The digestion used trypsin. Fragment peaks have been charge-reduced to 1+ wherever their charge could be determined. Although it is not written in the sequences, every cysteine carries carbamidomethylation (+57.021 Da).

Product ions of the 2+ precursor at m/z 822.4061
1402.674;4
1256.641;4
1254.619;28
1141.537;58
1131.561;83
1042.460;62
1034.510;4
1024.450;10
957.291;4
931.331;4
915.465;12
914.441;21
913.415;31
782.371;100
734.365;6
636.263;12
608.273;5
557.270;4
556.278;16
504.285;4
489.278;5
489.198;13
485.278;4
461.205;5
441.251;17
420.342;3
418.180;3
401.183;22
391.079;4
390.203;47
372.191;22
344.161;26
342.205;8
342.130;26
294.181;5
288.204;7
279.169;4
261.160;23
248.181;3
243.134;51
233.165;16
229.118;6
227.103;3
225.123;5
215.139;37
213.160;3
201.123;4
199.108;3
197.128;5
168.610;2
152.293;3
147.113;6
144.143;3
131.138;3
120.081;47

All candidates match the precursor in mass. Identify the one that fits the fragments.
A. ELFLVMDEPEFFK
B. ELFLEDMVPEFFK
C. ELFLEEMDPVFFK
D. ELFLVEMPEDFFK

The answer is D, ELFLVEMPEDFFK.

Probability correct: 0.99
Ions assigned: {"y(1)": 147.113, "y(2)": 294.181, "y(3)": 441.251, "y(4)": 556.278, "y(6)": 782.371, "y(7)": 913.415, "y(8)": 1042.460, "y(9)": 1141.537, "y(10)": 1254.619, "b(2)": 243.134, "b(3)": 390.203, "y(8)-H2O": 1024.450, "b(2)-H2O": 225.123, "b(3)-H2O": 372.191, "b(4)-H2O": 485.278, "a(2)": 215.139, "internal-PE-CO": 199.108, "internal-VE-CO": 201.123, "internal-LV": 213.160, "internal-PE": 227.103, "internal-VE": 229.118, "internal-LF-CO": 233.165, "internal-LF": 261.160, "internal-PED": 342.130, "internal-LVE": 342.205, "internal-PEDF": 489.198, "internal-PEDFF": 636.263, "imm. F": 120.081}